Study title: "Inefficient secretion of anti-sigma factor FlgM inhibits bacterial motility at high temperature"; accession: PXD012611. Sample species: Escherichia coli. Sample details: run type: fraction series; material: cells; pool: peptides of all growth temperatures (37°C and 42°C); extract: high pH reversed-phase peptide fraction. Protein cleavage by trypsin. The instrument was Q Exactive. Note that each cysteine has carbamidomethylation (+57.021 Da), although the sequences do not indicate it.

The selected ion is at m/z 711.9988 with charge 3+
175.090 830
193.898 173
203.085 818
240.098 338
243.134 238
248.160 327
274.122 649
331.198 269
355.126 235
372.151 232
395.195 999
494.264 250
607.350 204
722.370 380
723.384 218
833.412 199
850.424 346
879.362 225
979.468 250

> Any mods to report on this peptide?
Yes, this peptide carries oxidation on M17.

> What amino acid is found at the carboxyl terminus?
The residue is lysine (K).

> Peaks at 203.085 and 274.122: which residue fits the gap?
The match is alanine (A): gap 71.037, residue mass 71.037.

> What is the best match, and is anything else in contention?
AMAYAQGADYLEQDLVM[Oxidation]TK - very high, 99%

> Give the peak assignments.
| m/z | ion |
|---|---|
| 395.195 | y3 |
| 175.090 | a2 |
| 203.085 | b2 |
| 274.122 | b3 |
| 722.370 | y6 |
| 850.424 | y7 |
| 248.160 | y2 |
| 331.198 | y3-CH4SO |
| 494.264 | y4 |
| 979.468 | y8 |
| 243.134 | internal-LE |
| 372.151 | internal-QGAD |
| 879.362 | b9 |
| 607.350 | y5 |
| 833.412 | y7-NH3 |

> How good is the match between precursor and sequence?
The error is -0.6 ppm, given a calculated m/z of 711.9992.

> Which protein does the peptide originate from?
Glycerophosphodiester phosphodiesterase, periplasmic (glpQ, P09394), residues 52 to 70.

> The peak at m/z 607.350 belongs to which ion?
Ion y5 is the peak at m/z 607.350: the last 5 residues (LVMTK), charge 1+.